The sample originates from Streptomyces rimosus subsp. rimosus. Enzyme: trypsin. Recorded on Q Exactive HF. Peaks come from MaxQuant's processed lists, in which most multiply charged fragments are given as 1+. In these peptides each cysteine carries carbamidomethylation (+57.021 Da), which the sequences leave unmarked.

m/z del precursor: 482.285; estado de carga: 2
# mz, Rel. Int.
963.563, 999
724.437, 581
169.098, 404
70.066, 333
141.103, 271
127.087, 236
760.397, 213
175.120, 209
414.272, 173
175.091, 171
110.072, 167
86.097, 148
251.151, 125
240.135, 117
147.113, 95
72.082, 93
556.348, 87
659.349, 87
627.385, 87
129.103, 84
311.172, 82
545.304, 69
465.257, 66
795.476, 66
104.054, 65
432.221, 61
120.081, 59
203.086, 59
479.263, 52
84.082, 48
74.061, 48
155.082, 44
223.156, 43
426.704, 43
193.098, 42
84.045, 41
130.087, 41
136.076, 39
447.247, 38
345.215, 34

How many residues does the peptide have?
It has 11 residues.

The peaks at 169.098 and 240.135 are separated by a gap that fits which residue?
The two peaks differ by 71.037; this matches alanine (A), residue mass 71.037.

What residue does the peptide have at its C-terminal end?
Lysine, symbol K.

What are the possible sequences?
1. APAPAAAPAVK - secure

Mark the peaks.
immonium P (70.07), immonium V (72.08), immonium K-NH3 (84.08), y1-H2O (129.10), y1-NH3 (130.09), a2 (141.10), y1 (147.11), b2 (169.10), b3 (240.14), internal APAA (311.17), y4 (414.27), b6 (479.26), y6 (556.35), y7 (627.39), y8 (724.44), y9 (795.48), precursor (963.56)

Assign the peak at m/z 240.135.
m/z 240.135 is due to b3, that is, the first 3 residues (APA), charge 1+.

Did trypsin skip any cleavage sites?
Zero missed sites.

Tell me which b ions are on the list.
b2, b3 and b6.